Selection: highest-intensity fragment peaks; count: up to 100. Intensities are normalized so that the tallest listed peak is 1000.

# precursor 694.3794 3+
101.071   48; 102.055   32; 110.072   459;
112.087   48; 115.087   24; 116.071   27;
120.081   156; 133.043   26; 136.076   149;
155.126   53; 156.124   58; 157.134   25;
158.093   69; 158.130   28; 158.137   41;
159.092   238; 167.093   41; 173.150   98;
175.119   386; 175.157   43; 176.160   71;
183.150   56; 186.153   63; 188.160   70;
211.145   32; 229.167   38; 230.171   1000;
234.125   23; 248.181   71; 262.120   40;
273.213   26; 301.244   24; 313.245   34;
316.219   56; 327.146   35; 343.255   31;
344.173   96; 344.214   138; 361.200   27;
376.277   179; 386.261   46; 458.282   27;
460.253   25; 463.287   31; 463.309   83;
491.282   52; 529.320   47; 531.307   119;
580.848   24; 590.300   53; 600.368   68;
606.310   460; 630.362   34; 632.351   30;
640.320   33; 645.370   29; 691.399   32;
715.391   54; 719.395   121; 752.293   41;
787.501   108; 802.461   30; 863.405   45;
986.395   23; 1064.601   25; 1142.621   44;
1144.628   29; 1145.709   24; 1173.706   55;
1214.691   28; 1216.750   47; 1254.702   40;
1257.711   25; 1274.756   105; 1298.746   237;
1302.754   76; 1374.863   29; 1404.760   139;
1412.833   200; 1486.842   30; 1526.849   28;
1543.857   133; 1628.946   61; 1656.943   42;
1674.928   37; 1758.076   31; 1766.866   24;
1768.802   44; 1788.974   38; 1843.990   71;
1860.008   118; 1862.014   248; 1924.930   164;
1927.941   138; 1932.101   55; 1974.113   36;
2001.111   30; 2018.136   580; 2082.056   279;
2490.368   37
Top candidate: (tmt)-NFDIPK(tmt)EM(ox)TGIWR
Confidence: 99%
Elemental formula: C89[13C]8H151N21[15N]2O25S
Monoisotopic mass: 2080.1181 Da
Share of listed intensity explained: 43%
Precursor neutral mass: 2080.116 Da
Residues the ladder does not order: P5-K6, G10-I11
Ion assignments:
- E immonium, 102.055
- R-NH3 immonium, 112.087
- F immonium, 120.081
- y1-NH3, 158.093
- W immonium, 159.092
- y1, 175.119
- cleaved tag, 230.171
- a1, 316.219
- y2-NH3, 344.173
- b1, 344.214
- y2, 361.200
- a2, 463.287
- b2, 491.282
- y4, 531.307
- b3, 606.310
- y5, 632.351
- a4, 691.399
- y6-CH4SO, 715.391
- b4, 719.395
- a6, 1145.709
- b6, 1173.706
- a7, 1274.756
- y9-CH4SO, 1298.746
- b7, 1302.754
- b9-CH4SO, 1486.842
- y11-CH4SO, 1526.849
- b10-CH4SO, 1543.857
- b11-CH4SO, 1656.943

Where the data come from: The sample derives from Homo sapiens. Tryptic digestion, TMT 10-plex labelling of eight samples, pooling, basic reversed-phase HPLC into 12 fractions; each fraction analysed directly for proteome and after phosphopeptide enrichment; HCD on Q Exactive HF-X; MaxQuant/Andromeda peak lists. Sample conditions: strain: iPSC line with NKX2-1 GFP and SFTPC tdTomato reporters; material: iPSC-derived alveolar epithelial type 2 cells; genotype: doxycycline-inducible KRAS G12D in AAVS1; extract: whole proteome; tmt mix: doxycycline vs vehicle. Proteolysis: trypsin. Instrument | Q Exactive HF-X. Fragments with a clear isotope pattern were recalculated as singly charged ions.